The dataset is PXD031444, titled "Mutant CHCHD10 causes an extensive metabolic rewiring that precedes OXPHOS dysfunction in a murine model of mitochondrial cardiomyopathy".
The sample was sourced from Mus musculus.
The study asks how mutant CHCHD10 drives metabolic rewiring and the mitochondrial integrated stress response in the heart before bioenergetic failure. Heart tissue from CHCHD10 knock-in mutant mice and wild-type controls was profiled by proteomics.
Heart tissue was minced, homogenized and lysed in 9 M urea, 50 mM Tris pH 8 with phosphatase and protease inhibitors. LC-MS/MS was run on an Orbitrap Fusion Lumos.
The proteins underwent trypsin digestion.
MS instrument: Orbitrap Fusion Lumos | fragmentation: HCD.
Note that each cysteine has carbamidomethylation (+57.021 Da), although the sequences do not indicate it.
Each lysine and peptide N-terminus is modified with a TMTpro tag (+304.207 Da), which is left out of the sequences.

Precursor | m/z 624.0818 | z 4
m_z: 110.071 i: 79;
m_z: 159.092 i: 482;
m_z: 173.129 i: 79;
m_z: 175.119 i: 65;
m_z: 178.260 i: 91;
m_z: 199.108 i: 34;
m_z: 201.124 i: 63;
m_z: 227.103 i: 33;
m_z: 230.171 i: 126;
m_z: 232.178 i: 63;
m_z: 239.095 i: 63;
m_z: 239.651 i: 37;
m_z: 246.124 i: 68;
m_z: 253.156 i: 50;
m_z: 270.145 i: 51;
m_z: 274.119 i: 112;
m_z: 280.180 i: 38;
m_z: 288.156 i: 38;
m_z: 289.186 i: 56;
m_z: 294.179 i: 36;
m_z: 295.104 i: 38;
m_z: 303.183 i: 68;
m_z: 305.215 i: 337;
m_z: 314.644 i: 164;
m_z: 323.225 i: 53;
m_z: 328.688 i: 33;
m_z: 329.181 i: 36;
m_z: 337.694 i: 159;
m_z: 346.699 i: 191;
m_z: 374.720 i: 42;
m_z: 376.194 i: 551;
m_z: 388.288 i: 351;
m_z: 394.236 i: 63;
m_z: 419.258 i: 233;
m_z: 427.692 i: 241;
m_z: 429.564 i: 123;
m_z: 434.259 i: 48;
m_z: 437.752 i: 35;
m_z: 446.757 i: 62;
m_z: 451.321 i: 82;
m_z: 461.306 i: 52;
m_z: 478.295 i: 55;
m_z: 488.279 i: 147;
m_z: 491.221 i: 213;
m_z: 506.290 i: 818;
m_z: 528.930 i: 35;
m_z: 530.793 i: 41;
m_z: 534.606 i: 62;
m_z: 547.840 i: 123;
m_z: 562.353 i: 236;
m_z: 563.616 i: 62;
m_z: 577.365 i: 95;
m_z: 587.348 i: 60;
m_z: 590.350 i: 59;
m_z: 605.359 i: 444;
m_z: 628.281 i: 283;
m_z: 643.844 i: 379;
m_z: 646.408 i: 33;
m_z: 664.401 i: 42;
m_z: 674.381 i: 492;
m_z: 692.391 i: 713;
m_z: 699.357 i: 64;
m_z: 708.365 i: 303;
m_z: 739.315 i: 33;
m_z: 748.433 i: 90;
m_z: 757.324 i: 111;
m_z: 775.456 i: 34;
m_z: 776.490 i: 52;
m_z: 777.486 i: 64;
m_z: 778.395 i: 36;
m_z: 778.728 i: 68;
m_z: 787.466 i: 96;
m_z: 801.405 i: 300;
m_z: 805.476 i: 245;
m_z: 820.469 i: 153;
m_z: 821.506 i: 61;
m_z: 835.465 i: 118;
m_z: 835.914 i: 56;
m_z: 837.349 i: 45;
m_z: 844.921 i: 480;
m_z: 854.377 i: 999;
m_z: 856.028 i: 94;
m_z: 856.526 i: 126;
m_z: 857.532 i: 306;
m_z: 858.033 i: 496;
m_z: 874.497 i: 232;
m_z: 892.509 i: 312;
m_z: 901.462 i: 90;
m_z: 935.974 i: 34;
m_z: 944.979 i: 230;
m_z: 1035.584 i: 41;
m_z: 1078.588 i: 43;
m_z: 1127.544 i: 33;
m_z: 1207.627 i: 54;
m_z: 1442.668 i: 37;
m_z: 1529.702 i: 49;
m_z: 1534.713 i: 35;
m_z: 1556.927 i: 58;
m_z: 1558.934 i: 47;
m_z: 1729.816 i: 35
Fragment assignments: 175.119 y1 | 376.194 y4 | 491.221 y5 | 628.281 y6 | 314.644 y6++ | 757.324 y7 | 854.377 y8 | 427.692 y8++ | 643.844 y9++ | 429.564 y9+++ | 708.365 y10++ | 801.405 y11++ | 534.606 y11+++ | 844.921 y12++ | 563.616 y12+++ | 901.462 y13++ | 944.979 y14++ | 419.258 b1 | 506.290 b2 | 605.359 b3 | 692.391 b4 | 805.476 b5 | 892.509 b6 | 1078.588 b7 | 1207.627 b8 | 820.469 b9++ | 739.315 y7-H2O | 837.349 y8-NH3 | 699.357 y10-H2O++ | 835.914 y12-H2O++ | 935.974 y14-H2O++ | 488.279 b2-H2O | 587.348 b3-H2O | 674.381 b4-H2O | 787.466 b5-H2O | 874.497 b6-H2O | 478.295 a2 | 577.365 a3 | 173.129 int SL-CO | 199.108 int PE-CO | 201.124 int SL | 227.103 int PE | 246.124 int SW-CO | 270.145 int SLS-H2O | 274.119 int SW | 288.156 int SLS | 562.353 int EK | 748.433 int WEK | 835.465 int SWEK | 110.071 Imm-H | 159.092 Imm-W | 305.215 tag ion
Possible identities:
* NSVSLSWEKPEHDGGSR, probability 0.99
PTMs: only the fixed ones
Molecular formula: C95[13C]14H171N27[15N]4O35
Calculated monoisotopic mass: 2492.2905 Da
Precursor error: +3.0 ppm
Share of listed intensity explained: 74%
From protein: Titin (Ttn, A2ASS6)
Protein positions: 23852-23868
Stretches of unproven order: G14-S16